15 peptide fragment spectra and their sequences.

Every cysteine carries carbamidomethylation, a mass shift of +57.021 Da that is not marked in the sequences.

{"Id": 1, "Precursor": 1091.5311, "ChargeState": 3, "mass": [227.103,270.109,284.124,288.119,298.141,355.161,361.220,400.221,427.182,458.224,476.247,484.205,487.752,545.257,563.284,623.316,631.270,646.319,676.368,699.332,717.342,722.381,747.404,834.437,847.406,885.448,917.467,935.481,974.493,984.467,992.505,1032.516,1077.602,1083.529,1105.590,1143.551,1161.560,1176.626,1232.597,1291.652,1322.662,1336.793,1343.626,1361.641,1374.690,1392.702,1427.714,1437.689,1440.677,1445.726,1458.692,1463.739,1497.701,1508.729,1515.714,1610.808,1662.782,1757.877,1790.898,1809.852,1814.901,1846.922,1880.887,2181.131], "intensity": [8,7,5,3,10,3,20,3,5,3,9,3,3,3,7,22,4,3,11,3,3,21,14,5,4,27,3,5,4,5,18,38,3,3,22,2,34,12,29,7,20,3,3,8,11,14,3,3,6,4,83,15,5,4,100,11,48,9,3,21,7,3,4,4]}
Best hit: KAEAYLASTGIADTAFFGPEAEFYVFDSVR (confidence 0.99)
Formula: C152H218N34O47
Matched intensity: 90%
Source protein: Glutamine synthetase (glnA3, A0ABY3Z7X3)
Precursor neutral mass: 3271.571 Da
Labelled peaks:
1515.714: y13
1458.692: y12
1662.782: y14
1032.516: y8
1161.560: y9
1232.597: y10
885.448: y7
1105.590: b11
623.316: y5
1809.852: y15
722.381: y6
361.220: y3
992.505: b10
1463.739: b15
1392.702: b14
747.404: b7
1176.626: b12
1374.690: b14-H2O
676.368: b6
1610.808: b16
298.141: internal PEA
1757.877: b17
476.247: y4
1361.641: y11
227.103: internal PE
1814.901: b18
563.284: b5
270.109: internal ADT-H2O
1291.652: b13
1440.677: y12-H2O
284.124: internal GPE
935.481: b9
834.437: b8
1497.701: y13-H2O
427.182: internal PEAE
1445.726: b15-H2O
1880.887: y16
974.493: b10-H2O
487.752: b10-H2O++
288.119: internal ADT
1343.626: y11-H2O
400.221: b4
355.161: internal GPEA
917.467: b9-H2O
1077.602: a11
1143.551: y9-H2O

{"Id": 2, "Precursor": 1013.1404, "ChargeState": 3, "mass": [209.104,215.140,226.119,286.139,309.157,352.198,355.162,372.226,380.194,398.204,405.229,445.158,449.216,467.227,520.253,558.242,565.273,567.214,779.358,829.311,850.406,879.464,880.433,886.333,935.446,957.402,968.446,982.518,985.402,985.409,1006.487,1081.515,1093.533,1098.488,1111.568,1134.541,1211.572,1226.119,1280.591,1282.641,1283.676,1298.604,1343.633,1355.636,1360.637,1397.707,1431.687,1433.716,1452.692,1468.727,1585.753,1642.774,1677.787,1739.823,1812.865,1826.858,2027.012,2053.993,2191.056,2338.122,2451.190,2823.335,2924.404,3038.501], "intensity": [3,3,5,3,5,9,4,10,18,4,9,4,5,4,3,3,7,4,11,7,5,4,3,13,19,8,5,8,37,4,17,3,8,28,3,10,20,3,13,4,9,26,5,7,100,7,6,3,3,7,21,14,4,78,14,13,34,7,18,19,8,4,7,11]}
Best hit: HAQDDFDGVLLSPGPGAPEQAGVCVDMVR (confidence 0.99)
Formula: C129H201N37O44S2
Matched intensity: 66%
Source protein: Anthranilate synthase component 2 (trpG1, A0ABY3Z4C7)
Precursor neutral mass: 3036.399 Da
Labelled peaks:
1360.637: y12
1739.823: y17
985.402: b9
1098.488: b10
1298.604: b12
1585.753: y15
1211.572: b11
935.446: y8
380.194: internal PGPGA
1006.487: y9
1642.774: y16
1826.858: y18
1280.591: b12-H2O
886.333: b8
779.358: y6
1134.541: y10
405.229: y3
957.402: a9
829.311: b7
1431.687: y13
226.119: internal PGA
309.157: internal PGPG
1677.787: b17
355.162: internal PEQ
567.214: b5
209.104: b2
520.253: y4
1452.692: b14

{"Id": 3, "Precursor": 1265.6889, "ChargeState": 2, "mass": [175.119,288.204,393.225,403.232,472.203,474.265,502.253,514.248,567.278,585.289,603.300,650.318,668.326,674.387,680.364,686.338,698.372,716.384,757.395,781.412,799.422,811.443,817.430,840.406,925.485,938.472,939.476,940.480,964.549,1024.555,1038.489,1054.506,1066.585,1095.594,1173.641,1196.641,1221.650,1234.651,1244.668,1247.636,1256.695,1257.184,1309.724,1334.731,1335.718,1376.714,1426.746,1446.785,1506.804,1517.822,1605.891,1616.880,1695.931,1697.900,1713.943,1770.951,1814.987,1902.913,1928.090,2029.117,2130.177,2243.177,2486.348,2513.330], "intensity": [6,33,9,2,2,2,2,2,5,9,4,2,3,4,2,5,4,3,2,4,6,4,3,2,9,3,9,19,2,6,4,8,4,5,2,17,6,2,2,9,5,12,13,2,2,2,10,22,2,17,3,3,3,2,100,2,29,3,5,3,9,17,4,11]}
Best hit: IATDTTLTPVAHLTAVNHSLADLR (confidence 0.99)
Formula: C110H184N32O36
Matched intensity: 74%
Source protein: Methylenetetrahydrofolate reductase (metF, A0ABY3Z870)
Precursor neutral mass: 2529.363 Da
Labelled peaks:
1713.943: y16
288.204: y2
1814.987: y17
1446.785: y13
1517.822: y14
1196.641: y11
2243.177: b22
1309.724: y12
1257.184: prec-NH3++
925.485: y8
2130.177: y20
585.289: b6-H2O
175.119: y1
1221.650: b12
799.422: b8-H2O
1024.555: y9
1095.594: y10
1928.090: y18
1256.695: prec-H2O++
674.387: y6
698.372: b7-H2O
811.443: y7
603.300: b6
1066.585: b11-H2O
2029.117: y19
1695.931: y16-H2O
1616.880: y15
817.430: b8
1605.891: b16
716.384: b7
403.232: y3
1506.804: b15
1334.731: b13
474.265: y4
502.253: b5
964.549: y18++
1173.641: y22++

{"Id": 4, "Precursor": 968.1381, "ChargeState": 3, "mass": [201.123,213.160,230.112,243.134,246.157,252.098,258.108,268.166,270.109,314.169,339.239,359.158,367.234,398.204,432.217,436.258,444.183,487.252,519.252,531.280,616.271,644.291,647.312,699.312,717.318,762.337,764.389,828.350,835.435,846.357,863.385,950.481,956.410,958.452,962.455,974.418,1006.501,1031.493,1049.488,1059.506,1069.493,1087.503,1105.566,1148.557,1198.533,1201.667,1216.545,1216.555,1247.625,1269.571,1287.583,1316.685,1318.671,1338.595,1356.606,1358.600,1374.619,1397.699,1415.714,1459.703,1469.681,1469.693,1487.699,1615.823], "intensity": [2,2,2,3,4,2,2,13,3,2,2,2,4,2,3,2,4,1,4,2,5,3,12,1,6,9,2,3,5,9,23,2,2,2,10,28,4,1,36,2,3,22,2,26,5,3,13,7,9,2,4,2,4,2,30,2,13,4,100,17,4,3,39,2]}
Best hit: RDGDTATEQLEASLPAVVSVTDQSGEAR (confidence 0.99)
Formula: C118H196N36O49
Matched intensity: 90%
Source protein: Electron transfer flavoprotein subunit beta (etfB, A0ABY3ZAW8)
Precursor neutral mass: 2901.392 Da
Labelled peaks:
1415.714: y14
1487.699: b14
1049.488: y10
1356.606: b13-H2O
974.418: b9
1148.557: y11
863.385: y8
1087.503: b10
1459.703: a14
1374.619: b13
268.166: internal PAV
1216.545: b11
647.312: y6
962.455: y9
762.337: y7
1247.625: y12
846.357: b8
717.318: b7
616.271: b6
1198.533: b11-H2O
1318.671: y13
246.157: y2
1469.681: b14-H2O
367.234: internal PAVV
444.183: b4
1287.583: b12
519.252: y5
1397.699: y14-H2O
644.291: b12++
243.134: internal LE
828.350: b8-H2O
432.217: y4
1069.493: b10-H2O
1269.571: b12-H2O
314.169: internal LEA
956.410: b9-H2O
1059.506: a10
1615.823: y16
359.158: b7++
230.112: internal EQ-CO
201.123: internal SL
258.108: internal EQ
699.312: b7-H2O

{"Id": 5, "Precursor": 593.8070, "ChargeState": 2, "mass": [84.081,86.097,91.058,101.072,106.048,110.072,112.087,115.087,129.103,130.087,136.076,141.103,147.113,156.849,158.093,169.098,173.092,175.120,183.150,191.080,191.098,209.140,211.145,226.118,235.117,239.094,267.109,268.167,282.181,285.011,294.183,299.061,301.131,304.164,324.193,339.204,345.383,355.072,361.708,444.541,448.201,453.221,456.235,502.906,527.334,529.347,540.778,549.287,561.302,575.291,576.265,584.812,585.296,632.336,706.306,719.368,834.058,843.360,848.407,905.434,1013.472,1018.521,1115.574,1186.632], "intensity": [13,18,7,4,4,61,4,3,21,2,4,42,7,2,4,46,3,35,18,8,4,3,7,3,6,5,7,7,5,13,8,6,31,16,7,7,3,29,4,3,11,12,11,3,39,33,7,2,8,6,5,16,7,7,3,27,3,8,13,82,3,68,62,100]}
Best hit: APLGESAKEER (confidence 0.99)
Formula: C49H83N15O19
Matched intensity: 50%
Source protein: Arginine repressor (argR, A0ABY3ZCD3)
Precursor neutral mass: 1185.599 Da
Labelled peaks:
905.434: y8
1018.521: y9
1115.574: y10
169.098: b2
141.103: a2
175.120: y1
719.368: y6
183.150: internal PL-CO
86.097: imm L/I
304.164: y2
848.407: y7
84.081: imm K-NH3
453.221: y8++
561.302: y4
211.145: internal PL
339.204: b4
632.336: y5
268.167: internal PLG
585.296: prec-NH3++
282.181: b3
158.093: y1-NH3
112.087: imm R-NH3
549.287: y10-H2O++

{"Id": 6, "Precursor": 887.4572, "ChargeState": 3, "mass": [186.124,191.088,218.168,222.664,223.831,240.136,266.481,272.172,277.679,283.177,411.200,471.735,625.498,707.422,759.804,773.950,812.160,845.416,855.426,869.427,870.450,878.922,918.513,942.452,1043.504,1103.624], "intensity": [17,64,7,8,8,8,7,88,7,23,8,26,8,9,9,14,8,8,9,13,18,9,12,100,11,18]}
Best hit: GKPGKPAAPTPTPTTSQTPPSEEQQK (confidence 0.90)
Formula: C114H186N32O41
Matched intensity: 43%
Source protein: PP2C-family Ser/Thr phosphatase (pstP1, A0ABY3Z268)
Precursor neutral mass: 2659.350 Da
Labelled peaks:
942.452: y8
471.735: y8++
283.177: b3
1103.624: b12
186.124: b2
869.427: y16-H2O++
1043.504: y9
707.422: b8
240.136: internal PAA

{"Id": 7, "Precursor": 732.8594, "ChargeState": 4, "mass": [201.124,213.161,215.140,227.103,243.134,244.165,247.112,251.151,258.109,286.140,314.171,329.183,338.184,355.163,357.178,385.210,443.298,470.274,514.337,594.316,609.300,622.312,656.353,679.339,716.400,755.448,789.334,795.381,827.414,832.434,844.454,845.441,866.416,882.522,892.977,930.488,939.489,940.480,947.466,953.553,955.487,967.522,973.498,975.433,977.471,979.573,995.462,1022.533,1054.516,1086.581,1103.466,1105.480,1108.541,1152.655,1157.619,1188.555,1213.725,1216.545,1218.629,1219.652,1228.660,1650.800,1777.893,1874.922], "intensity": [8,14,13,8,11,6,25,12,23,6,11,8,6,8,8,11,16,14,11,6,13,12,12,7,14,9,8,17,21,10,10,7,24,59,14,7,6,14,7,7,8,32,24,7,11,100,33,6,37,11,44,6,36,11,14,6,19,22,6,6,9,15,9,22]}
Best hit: GGAWHLGFLDPEQEYAALEQSDAPAKK (confidence 0.99)
Formula: C132H194N34O42
Matched intensity: 24%
Source protein: DUF4245 domain-containing protein (SRIMR7_14165, A0ABY3Z173)
Precursor neutral mass: 2927.408 Da
Labelled peaks:
1054.516: b10
973.498: y9
1874.922: y17
443.298: y4
716.400: y7
1157.619: y11
622.312: b6
385.210: internal AALE
314.171: internal ALE
1086.581: y10
514.337: y5
844.454: y8
1228.660: y12
355.163: internal PEQ
955.487: y9-H2O
679.339: b7
594.316: a6
939.489: b9

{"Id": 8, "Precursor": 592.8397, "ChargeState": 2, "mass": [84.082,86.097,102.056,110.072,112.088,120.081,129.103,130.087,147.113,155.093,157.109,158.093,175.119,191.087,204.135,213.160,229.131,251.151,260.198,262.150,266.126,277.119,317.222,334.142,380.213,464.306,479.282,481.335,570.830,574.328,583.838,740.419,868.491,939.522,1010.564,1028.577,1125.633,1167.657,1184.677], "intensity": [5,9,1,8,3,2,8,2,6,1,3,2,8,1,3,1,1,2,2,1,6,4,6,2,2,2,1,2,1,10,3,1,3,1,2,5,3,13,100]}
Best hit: RPLTSLAEAAR (confidence 0.90)
Formula: C50H89N17O16
Matched intensity: 59%
Source protein: D-amino-acid oxidase (SRIMR7_05950, A0ABY3YUR0)
Precursor neutral mass: 1183.665 Da
Labelled peaks:
1184.677: prec
86.097: imm L/I
175.119: y1
1028.577: y10
157.109: y1-H2O
583.838: prec-H2O++
868.491: b8
112.088: imm R-NH3
1010.564: b10
158.093: y1-NH3
229.131: y2-NH3
102.056: imm E
939.522: b9

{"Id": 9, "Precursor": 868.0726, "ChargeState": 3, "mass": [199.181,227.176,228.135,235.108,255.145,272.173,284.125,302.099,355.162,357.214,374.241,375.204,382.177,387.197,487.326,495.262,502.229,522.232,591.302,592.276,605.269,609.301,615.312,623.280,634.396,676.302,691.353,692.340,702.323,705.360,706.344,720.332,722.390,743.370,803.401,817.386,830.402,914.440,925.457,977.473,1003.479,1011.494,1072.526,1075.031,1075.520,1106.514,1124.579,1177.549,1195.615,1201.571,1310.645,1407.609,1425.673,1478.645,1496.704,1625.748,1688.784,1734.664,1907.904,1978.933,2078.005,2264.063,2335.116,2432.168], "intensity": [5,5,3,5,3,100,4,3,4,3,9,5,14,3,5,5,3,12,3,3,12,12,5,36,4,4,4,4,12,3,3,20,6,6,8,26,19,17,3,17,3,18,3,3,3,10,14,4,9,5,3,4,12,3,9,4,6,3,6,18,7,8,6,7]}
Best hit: RSYDTPPPPLADDAEFSQIDDPR (confidence 0.99)
Formula: C113H168N30O41
Matched intensity: 68%
Source protein: 2,3-bisphosphoglycerate-dependent phosphoglycerate mutase (gpmA2, A0ABY3Z5M1)
Precursor neutral mass: 2601.196 Da
Labelled peaks:
272.173: y2
623.280: b5
817.386: b7
720.332: b6
830.402: y7
1011.494: b9
914.440: b8
977.473: y8
1124.579: b10
702.323: b6-H2O
605.269: b5-H2O
1425.673: b13
522.232: b4
1106.514: y9
1195.615: b11
1496.704: b14
743.370: y6
1688.784: y15
615.312: y5
235.108: internal FS
1625.748: b15
1407.609: y12
692.340: a6
1177.549: y10
1310.645: b12
502.229: y4
255.145: y2-NH3
302.099: internal ADD
387.197: y3
1478.645: y13

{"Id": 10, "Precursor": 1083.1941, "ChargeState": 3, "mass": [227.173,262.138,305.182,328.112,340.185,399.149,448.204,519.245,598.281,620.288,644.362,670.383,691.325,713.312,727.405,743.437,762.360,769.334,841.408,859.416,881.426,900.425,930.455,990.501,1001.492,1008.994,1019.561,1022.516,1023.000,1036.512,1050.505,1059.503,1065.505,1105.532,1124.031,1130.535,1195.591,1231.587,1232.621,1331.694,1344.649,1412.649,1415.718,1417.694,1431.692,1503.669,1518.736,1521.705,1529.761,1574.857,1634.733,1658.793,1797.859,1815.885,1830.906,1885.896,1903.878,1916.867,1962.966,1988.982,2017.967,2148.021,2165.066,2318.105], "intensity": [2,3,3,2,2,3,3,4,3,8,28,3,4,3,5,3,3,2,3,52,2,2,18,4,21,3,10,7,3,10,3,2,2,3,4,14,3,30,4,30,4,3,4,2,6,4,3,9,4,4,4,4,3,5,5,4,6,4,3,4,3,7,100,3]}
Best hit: ILDGAEGKDHPVVPDDASSLTEAAPAATAADDK (confidence 0.99)
Formula: C137H219N37O54
Matched intensity: 52%
Source protein: Preprotein translocase subunit YajC (SRIMR7_34230, A0ABY3ZA70)
Precursor neutral mass: 3246.560 Da
Labelled peaks:
859.416: y9
1331.694: b13
1231.587: y13
1001.492: y11
930.455: y10
1130.535: y12
1036.512: b10
620.288: y6
1903.878: b19
1431.692: y15
1344.649: y14
1658.793: b16
1232.621: b12
691.325: y7
1124.031: b22++
1885.896: b19-H2O
1916.867: y20
519.245: y5
2318.105: b23
1518.736: y16
841.408: y9-H2O
1008.994: b20++
399.149: internal PDDA
448.204: y4
1050.505: b21-H2O++
262.138: y2
762.360: y8
881.426: b9-H2O
900.425: b18-NH3++
328.112: internal PDD
1059.503: b21++
227.173: b2

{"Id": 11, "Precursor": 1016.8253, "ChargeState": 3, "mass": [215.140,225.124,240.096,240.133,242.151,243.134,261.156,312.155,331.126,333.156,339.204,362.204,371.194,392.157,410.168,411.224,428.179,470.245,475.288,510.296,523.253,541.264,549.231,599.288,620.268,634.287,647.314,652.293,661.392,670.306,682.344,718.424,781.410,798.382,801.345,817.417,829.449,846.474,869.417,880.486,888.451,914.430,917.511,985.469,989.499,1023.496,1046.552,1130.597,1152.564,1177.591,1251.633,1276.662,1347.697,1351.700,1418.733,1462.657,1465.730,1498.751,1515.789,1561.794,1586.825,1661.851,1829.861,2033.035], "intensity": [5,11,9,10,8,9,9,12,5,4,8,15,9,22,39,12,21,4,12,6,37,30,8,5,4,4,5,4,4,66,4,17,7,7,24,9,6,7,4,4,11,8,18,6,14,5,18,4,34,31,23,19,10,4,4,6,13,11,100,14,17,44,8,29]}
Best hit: [Gln->pyro-Glu]-QQSTLEMIASENFAPAAVMEAQGSVLTNK (confidence 0.99)
Formula: C130H210N34O46S2
Matched intensity: 64%
Source protein: Serine hydroxymethyltransferase (glyA1, A0ABY3YXY0)
Precursor neutral mass: 3047.454 Da
Labelled peaks:
1515.789: y15
670.306: b6
410.168: b4-H2O
523.253: b5-H2O
1177.591: y11
541.264: b5
801.345: b7
428.179: b4
1276.662: y12
1046.552: y10
917.511: y9
1586.825: y16
362.204: y3
475.288: y4
225.124: internal LE-H2O
1498.751: y15-NH3
1347.697: y13
240.133: internal APA
240.096: b2
261.156: y2
243.134: internal LE
339.204: internal PAAV
914.430: b8
242.151: internal AAV
846.474: y8
829.449: y8-NH3
985.469: b9
1462.657: b13
599.288: internal PAAVME
1023.496: y20-H2O++
331.126: internal SEN
215.140: internal TL
661.392: y6
333.156: internal NFA
1418.733: y14
652.293: b6-H2O
470.245: internal PAAVM

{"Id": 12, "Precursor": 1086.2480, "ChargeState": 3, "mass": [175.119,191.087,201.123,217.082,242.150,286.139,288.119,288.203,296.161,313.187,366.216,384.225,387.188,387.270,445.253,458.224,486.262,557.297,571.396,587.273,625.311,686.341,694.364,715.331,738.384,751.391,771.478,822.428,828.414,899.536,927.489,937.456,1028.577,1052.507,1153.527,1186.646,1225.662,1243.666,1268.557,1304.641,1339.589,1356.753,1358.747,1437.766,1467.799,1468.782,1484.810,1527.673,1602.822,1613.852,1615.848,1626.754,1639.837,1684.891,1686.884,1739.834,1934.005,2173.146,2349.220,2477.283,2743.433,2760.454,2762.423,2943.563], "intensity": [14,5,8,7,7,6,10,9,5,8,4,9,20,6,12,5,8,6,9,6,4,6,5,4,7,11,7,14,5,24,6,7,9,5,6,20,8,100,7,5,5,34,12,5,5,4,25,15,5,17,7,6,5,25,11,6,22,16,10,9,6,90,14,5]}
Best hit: QLAALPSVQGSTVAPPQPDRDTLAVIADAAQR (confidence 0.90)
Formula: C140H234N42O47
Matched intensity: 39%
Source protein: Chaperone protein ClpB (clpB, A0ABY3Z426)
Precursor neutral mass: 3255.722 Da
Labelled peaks:
1243.666: y12
2760.454: y27
1934.005: y18
175.119: y1
445.253: y4
2349.220: y23
2477.283: y24
384.225: b4
313.187: b3
1225.662: y12-H2O
242.150: b2
296.161: b3-NH3
366.216: b4-H2O
1468.782: b30-H2O++

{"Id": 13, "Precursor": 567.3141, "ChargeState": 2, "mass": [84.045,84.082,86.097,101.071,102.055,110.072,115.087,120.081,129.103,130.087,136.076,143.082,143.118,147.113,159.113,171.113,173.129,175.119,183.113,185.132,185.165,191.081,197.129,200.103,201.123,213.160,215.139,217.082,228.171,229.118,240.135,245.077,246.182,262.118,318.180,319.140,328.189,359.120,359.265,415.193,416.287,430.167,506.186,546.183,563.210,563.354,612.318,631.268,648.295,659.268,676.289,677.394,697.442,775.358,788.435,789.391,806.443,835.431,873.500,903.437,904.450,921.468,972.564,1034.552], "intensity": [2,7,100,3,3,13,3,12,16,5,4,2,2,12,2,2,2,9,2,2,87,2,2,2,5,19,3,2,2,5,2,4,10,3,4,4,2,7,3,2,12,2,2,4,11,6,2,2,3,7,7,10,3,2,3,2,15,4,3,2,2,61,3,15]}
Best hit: VLDENFGIVK (confidence 0.99)
Formula: C52H84N12O16
Matched intensity: 81%
Source protein: Glyceraldehyde-3-phosphate dehydrogenase 2 (gap2, A0ABY3Z951)
Precursor neutral mass: 1132.614 Da
Labelled peaks:
86.097: imm L/I
185.165: a2
921.468: y8
213.160: b2
129.103: y1-H2O
806.443: y7
1034.552: y9
147.113: y1
416.287: y4
120.081: imm F
246.182: y2
677.394: y6
359.120: internal DEN
84.082: imm K-NH3
563.354: y5
229.118: internal LD
130.087: y1-NH3
201.123: internal LD-CO
319.140: internal NFG
245.077: internal DE
318.180: internal FGI
359.265: y3
102.055: imm E
788.435: y7-H2O
262.118: internal NF
904.450: y8-NH3
328.189: b3
171.113: internal GI
506.186: internal DENF
217.082: internal DE-CO
84.045: imm E-H2O
143.118: internal GI-CO
775.358: b7
228.171: y2-H2O

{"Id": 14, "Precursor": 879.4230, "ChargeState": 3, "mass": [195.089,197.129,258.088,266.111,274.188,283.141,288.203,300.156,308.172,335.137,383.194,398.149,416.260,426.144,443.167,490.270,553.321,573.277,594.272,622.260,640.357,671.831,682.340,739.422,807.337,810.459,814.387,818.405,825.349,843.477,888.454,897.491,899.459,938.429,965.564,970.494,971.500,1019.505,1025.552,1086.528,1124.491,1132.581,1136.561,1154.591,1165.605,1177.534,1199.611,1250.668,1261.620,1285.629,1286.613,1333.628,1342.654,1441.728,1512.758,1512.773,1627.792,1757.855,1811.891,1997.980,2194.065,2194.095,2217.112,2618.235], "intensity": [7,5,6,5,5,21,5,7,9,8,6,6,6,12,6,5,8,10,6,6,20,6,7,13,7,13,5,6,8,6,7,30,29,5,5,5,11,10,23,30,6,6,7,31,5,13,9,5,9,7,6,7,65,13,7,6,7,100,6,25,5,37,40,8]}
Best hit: QGPCPVGELADAVGMEQSAVSHQLR (confidence 0.99)
Formula: C109H178N34O38S2
Matched intensity: 54%
Source protein: HTH-type transcriptional regulator NmtR (nmtR, A0ABY3ZBR1)
Precursor neutral mass: 2635.247 Da
Labelled peaks:
1342.654: y12
2194.095: y21
1154.591: y10
897.491: y8
1997.980: y19
1025.552: y9
283.141: b3
640.357: y5
739.422: y6
1441.728: y13
810.459: y7
1177.534: b12-H2O
426.144: b4-NH3
825.349: b8
553.321: y4
1333.628: b14-H2O
807.337: b8-H2O
1512.758: y14
1136.561: y10-H2O
300.156: internal GEL
1627.792: y15
1285.629: y11
383.194: internal PVGE
1811.891: y17
416.260: y3
671.831: y12++
622.260: b6-NH3
1124.491: b11
443.167: b4
197.129: internal PV
288.203: y2
814.387: y15++
938.429: b9
266.111: b3-NH3

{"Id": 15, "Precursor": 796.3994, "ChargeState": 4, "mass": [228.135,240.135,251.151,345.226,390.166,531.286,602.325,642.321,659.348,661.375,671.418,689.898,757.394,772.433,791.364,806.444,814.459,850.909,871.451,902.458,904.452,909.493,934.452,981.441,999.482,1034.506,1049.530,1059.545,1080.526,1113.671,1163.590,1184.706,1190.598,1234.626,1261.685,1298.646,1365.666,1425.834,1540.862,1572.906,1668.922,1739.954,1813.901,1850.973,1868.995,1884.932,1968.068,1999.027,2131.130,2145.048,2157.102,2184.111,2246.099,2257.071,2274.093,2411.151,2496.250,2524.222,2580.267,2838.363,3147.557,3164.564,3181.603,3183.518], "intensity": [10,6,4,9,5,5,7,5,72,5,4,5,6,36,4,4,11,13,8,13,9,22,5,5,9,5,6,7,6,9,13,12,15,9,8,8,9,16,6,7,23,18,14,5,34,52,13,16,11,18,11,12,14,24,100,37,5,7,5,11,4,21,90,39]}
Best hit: QLREDLEDTTDRLDLAPYEHLGAADVAR (confidence 0.90)
Formula: C135H216N40O49
Matched intensity: 49%
Source protein: SalK (SRIMR7_05920, A0ABY3YUM4)
Precursor neutral mass: 3181.568 Da
Labelled peaks:
2274.093: b19
659.348: y7
1884.932: b16
2411.151: b20
772.433: y8
2257.071: b19-NH3
909.493: y9
2145.048: b18
2246.099: a19
1813.901: b15
850.909: b14++
2184.111: y20
2838.363: b25
345.226: y3
999.482: b8
1298.646: y12
2524.222: b21
602.325: y6
2496.250: a21
642.321: b5
531.286: y5
934.452: b16-NH3++
390.166: internal PYE
251.151: internal HL

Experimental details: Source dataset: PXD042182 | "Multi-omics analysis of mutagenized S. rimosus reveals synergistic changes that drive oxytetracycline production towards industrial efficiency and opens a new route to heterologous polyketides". Taxon: Streptomyces rimosus subsp. rimosus. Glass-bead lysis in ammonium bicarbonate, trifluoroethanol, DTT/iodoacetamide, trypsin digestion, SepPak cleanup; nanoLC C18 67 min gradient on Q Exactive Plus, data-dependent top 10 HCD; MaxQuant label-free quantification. The digestion used trypsin. Processing: isotope clusters collapsed and converted to charge 1; other peaks left as measured.